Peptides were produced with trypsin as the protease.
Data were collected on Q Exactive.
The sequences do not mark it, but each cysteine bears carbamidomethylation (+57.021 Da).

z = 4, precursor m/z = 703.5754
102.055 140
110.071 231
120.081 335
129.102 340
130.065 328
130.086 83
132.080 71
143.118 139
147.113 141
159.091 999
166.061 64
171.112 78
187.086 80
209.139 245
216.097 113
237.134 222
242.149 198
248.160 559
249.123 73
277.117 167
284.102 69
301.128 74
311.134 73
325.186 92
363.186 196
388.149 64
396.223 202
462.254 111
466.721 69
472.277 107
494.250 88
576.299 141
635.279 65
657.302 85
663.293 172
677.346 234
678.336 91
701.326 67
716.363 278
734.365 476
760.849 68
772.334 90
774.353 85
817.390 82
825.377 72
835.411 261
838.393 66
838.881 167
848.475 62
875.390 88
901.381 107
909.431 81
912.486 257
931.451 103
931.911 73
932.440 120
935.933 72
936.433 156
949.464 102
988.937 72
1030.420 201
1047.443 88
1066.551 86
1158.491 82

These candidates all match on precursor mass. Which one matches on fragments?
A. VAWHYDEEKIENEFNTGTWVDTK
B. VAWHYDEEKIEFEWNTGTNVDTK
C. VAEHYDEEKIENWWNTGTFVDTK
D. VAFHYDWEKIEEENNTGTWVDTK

The answer is B, VAWHYDEEKIEFEWNTGTNVDTK. The matched b and y ions number 10 for A, 19 for B, 6 for C and 7 for D.

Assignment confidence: high, 99%
Annotated peaks: {"y1": 147.113, "y2": 248.160, "y3": 363.186, "y4": 462.254, "y5": 576.299, "y6": 677.346, "y7": 734.365, "y8": 835.411, "y9": 949.464, "b2": 171.112, "b4": 494.250, "b5": 657.302, "b6": 772.334, "b7": 901.381, "b8": 1030.420, "b12++": 774.353, "b13++": 838.881, "b14++": 931.911, "b15++": 988.937, "y1-H2O": 129.102, "y1-NH3": 130.086, "y7-H2O": 716.363, "y8-H2O": 817.390, "y9-H2O": 931.451, "y9-NH3": 932.440, "y9-NH3++": 466.721, "a2": 143.118, "internal-NT": 216.097, "internal-EF-CO": 249.123, "internal-EF": 277.117, "internal-HY": 301.128, "immonium E": 102.055, "immonium H": 110.071, "immonium F": 120.081, "immonium W": 159.091}